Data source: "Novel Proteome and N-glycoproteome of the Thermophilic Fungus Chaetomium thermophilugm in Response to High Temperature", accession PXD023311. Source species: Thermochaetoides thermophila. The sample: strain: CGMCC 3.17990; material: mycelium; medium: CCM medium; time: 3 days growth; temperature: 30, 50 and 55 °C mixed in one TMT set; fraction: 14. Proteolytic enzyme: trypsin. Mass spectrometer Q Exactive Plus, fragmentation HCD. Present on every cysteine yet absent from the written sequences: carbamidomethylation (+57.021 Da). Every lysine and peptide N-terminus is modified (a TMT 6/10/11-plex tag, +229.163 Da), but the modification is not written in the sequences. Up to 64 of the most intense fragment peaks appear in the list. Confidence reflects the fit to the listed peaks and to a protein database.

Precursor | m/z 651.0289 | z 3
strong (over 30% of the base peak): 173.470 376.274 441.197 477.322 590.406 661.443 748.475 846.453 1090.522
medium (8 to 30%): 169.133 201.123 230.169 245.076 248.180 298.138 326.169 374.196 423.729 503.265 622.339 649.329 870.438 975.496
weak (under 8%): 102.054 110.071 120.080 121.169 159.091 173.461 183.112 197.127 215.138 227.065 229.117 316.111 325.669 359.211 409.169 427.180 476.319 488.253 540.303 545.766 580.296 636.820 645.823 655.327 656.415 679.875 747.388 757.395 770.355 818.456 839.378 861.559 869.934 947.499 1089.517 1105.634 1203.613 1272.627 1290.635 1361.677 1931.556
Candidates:
* ESGFPVEDISAITK: confident
Mods: only the fixed ones; Molecular formula: C82[13C]8H145N17[15N]2O28; Share of listed intensity explained: 75%; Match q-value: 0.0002; Taxon: Chaetomium thermophilum; Measured neutral mass: 1950.065 Da
Fragment matches:
  376.274 y_1
  477.322 y_2
  590.406 y_3
  661.443 y_4
  748.475 y_5
  861.559 y_6
  1105.634 y_8
  359.211 b_1
  503.265 b_3
  747.388 b_5
  846.453 b_6
  975.496 b_7
  1090.522 b_8
  1203.613 b_9
  1290.635 b_10
  1361.677 b_11
  1272.627 b_10-H2O
  818.456 a_6
  947.499 a_7
  169.133 internal PV-CO
  183.112 internal IS-H2O
  197.127 internal PV
  201.123 internal IS
  215.138 internal IT
  227.065 internal ED-H2O
  229.117 internal VE
  245.076 internal ED
  326.169 internal PVE
  441.197 internal PVED
  102.054 E immonium
  120.080 F immonium
  230.169 tag ion